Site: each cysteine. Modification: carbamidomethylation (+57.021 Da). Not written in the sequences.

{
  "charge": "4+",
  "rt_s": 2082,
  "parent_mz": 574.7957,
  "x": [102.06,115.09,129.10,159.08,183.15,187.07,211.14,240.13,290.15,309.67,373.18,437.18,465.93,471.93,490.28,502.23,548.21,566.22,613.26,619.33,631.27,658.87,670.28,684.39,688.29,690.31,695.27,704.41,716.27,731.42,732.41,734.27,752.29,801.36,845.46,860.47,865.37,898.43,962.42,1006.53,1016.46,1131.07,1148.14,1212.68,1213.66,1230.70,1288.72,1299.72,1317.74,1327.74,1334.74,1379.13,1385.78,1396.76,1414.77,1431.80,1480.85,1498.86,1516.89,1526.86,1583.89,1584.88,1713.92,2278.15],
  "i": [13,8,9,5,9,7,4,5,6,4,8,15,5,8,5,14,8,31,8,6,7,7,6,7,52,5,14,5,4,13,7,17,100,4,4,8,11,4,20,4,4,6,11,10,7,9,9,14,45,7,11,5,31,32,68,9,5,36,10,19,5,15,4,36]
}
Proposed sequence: QKLHELQEKLSPLGEEM[Oxidation]RD
Match confidence: 90%
Precursor mass error: +0.3 ppm | Explained intensity: 60% | Backbone bonds with an ion: 8 of 18 | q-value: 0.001 | Residues the ladder does not order: Q1-E8, K9-S11, R18-D19
Assigned peaks: 102.06 imm(E), 159.08 int GE-CO, 183.15 int PL-CO, 187.07 int GE, 211.14 int PL, 240.13 b2-NH3, 290.15 y2, 309.67 b5-H2O(2+), 373.18 y3-CH4SO, 437.18 y3, 490.28 b4-NH3, 502.23 y4-CH4SO, 548.21 y4-H2O, 566.22 y4, 619.33 b5-NH3, 631.27 y5-CH4SO, 658.87 b11-H2O(2+), 688.29 y6-CH4SO, 695.27 y5, 731.42 b6-H2O, 732.41 b6-NH3, 734.27 y6-H2O, 752.29 y6, 860.47 b7-NH3, 865.37 y7, 898.43 y8-CH4SO, 962.42 y8, 1006.53 b8, 1334.74 b11, 1414.77 b12-NH3, 1431.80 b12, 1526.86 b13-H2O, 1583.89 b14-H2O, 1584.88 b14-NH3, 1713.92 b15-NH3

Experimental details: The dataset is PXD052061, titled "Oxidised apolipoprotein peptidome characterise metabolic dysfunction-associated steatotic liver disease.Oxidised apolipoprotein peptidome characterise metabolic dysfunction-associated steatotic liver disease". Taxonomy: Homo sapiens. Protease digestion: not performed. Instrument for these spectra: Q Exactive.